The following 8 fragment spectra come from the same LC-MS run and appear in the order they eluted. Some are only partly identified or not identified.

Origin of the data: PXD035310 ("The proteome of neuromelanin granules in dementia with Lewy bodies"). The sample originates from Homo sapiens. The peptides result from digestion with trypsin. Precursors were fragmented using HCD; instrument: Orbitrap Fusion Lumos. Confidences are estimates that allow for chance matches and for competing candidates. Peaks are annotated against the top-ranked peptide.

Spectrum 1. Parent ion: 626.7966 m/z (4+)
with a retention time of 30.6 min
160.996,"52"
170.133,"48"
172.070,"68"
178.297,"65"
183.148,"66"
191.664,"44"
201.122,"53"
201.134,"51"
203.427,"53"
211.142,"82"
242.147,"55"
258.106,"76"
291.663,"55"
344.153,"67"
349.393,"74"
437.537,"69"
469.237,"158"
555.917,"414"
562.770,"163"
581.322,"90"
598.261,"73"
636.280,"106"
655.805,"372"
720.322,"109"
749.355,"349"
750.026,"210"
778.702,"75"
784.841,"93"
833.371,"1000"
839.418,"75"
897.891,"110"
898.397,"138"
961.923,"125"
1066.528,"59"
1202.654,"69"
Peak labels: y11^2 655.81, y11^3 437.54, y12^2 720.32, y13^2 784.84, y14^2 833.37, y14^3 555.92, y15^2 897.89, y16^2 961.92, y19^3 749.36, b2 172.07, b5 469.24, b8 839.42, PI-28 internal 183.15, PI internal 211.14, IQ internal 242.15, QE internal 258.11, PIIQE internal 581.32, y15^2+i 898.40
Proposed sequence: [+57.0215]-GGSPIIQEPEEPSEHREESSPR [long shot]

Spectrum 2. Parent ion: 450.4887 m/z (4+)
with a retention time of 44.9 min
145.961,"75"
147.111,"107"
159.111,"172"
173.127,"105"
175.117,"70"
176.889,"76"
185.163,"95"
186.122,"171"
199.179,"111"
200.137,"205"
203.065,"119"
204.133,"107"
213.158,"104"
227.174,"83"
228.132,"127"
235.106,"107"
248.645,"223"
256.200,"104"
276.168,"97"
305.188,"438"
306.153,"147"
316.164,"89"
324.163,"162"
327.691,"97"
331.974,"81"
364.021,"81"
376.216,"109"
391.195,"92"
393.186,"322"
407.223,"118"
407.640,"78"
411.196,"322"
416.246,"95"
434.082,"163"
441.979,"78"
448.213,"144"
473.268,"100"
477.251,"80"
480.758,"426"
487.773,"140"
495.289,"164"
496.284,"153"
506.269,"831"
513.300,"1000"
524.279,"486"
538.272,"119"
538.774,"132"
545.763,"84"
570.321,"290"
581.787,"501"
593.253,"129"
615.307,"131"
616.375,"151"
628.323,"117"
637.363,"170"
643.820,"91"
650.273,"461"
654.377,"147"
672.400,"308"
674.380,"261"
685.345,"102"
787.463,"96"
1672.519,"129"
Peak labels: y1 147.11, y4 416.25, y5 513.30, y6 685.35, y7^2 407.22, y8^2 480.76, y9^2 538.27, y10^2 581.79, b3 324.16, b4 411.20, b5 524.28, b6 637.36, b11^2 643.82, y2-18 200.14, y5-18 495.29, b3-18 306.15, b4-18 393.19, b5-18 506.27, a2 159.11, a5 496.28, LI-28 internal 199.18, SD internal 203.07, LI internal 227.17, FK internal 276.17, DFK internal 391.20, FKD[+57.0215] internal 448.21, y9^2+i 538.77
Proposed sequence: SVHSLISDFKD[+57.0215]PPTAK [long shot] or SVHSLISDFK[+57.0215]DPPTAK [long shot] or SVHSLISDFKDPPTAK[+57.0215] [long shot]

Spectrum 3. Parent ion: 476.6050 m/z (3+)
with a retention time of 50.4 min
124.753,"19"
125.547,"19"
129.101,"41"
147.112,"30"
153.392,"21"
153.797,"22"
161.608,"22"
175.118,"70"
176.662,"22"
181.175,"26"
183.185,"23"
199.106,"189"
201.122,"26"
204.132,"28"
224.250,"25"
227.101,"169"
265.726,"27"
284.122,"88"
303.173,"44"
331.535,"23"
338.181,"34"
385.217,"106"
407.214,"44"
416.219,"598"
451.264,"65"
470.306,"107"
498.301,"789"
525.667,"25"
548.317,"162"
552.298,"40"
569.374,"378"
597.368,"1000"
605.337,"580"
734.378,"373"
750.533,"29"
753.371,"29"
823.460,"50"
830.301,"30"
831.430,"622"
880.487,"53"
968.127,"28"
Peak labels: y1 175.12, y2 338.18, y3 451.26, y4 548.32, y5 605.34, y5^2 303.17, y6 734.38, y7 831.43, y7^2 416.22, b3 385.22, b4 498.30, b5 597.37, b7 823.46, b8 880.49, y7-18^2 407.21, a4 470.31, a5 569.37, PE-28 internal 199.11, PE internal 227.10, PEG internal 284.12
Proposed sequence: REVLVPEGPLYR [near certain]
Precursor error: -0.1 ppm
Backbone bonds with an ion: 9 of 11
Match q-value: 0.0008

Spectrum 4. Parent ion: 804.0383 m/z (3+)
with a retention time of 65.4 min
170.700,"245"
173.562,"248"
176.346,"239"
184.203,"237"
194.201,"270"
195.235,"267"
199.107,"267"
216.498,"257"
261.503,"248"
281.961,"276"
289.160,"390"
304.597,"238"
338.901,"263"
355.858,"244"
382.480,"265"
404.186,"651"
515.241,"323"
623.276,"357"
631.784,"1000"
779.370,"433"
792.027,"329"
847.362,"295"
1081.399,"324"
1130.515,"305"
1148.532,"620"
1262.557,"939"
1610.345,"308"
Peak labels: y2 289.16, y3 404.19, y6 779.37, y10 1262.56, y10^2 631.78, b11 1148.53, b10-18^2 515.24, b11-18 1130.52, TP internal 199.11
Proposed sequence: M[+15.9949]YGAHLASISTPEEQDFIN[+0.9840]NR [likely] or MYGAH[+15.9949]LASISTPEEQDFIN[+0.9840]NR [long shot]

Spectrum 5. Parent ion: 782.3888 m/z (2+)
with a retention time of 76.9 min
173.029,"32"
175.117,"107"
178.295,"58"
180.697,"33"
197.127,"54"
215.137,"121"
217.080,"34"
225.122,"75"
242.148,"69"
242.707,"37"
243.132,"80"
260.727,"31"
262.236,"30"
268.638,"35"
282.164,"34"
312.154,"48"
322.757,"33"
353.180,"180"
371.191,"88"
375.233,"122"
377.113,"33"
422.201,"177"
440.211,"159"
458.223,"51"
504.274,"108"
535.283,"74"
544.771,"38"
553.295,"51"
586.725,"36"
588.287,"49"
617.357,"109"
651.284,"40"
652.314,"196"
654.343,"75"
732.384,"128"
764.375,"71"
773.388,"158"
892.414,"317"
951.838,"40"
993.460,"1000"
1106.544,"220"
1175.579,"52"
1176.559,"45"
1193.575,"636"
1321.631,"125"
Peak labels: y1 175.12, y3 375.23, y4 504.27, y5 617.36, y6 732.38, y7 892.41, y8 993.46, y9 1106.54, y10 1193.58, y11 1321.63, b2 243.13, b3 371.19, b4 458.22, y9-18^2 544.77, y10-17 1176.56, y10-18^2 588.29, y11-18^2 652.31, b2-18 225.12, b3-18 353.18, b4-18 440.21, b5-18 553.30, b6-18 654.34, a2 215.14, ES internal 217.08, LQ internal 242.15, TC[+57.0215]D internal 377.11
Proposed sequence: Q[+0.9840]LQSLTC[+57.0215]DLESLR [near certain]
Precursor error: +1.3 ppm
Backbone bonds with an ion: 10 of 12
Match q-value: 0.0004

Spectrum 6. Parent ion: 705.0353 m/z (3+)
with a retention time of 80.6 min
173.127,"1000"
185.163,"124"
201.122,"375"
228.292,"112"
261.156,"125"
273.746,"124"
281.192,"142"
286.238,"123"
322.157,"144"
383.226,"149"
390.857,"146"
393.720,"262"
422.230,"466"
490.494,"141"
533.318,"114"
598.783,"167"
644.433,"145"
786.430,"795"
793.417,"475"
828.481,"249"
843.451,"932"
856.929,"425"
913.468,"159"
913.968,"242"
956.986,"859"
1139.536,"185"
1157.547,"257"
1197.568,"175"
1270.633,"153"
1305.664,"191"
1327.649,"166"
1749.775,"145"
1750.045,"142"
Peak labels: y7 843.45, y7^2 422.23, y11 1305.66, y16^2 856.93, y17^2 913.47, y18^2 956.99, b2 201.12, b12 1157.55, b13 1270.63, b4-18 383.23, b12-18 1139.54, a2 173.13, y17^2+i 913.97
Proposed sequence: SLSLGGHVGFDSLPD[+57.0215]QLVSK [long shot]

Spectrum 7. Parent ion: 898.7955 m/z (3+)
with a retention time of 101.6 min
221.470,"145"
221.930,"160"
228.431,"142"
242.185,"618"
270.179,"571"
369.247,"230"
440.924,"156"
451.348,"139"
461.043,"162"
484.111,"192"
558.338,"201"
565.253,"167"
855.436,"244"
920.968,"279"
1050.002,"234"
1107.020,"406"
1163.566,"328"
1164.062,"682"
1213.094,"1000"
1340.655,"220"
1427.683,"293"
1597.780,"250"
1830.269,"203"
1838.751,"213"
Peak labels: y11 1340.66, y12 1427.68, y14 1597.78, y19^2 1107.02, y20^2 1163.57, y21^2 1213.09, b2 270.18, b3 369.25, b7 855.44, a2 242.19, y20^2+i 1164.06
Proposed sequence: [+57.0215]-LVVLDEELEGISPDELKDELPER [long shot]

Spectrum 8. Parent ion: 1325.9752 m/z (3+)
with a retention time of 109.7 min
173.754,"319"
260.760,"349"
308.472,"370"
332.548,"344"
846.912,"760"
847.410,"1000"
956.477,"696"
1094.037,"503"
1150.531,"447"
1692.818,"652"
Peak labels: y8 956.48, y16 1692.82, y16^2 846.91, b11 1150.53, y16^2+i 847.41
Proposed sequence: GLAEPGSFLDYPSTEPQPGPELPPGDGALEPETPM[+15.9949]LPR at M+1 [toss-up] or GLAEPGSFLDYPSTEPQPGPELPPGDGALEP[+15.9949]ETPMLPR at M+1 [long shot]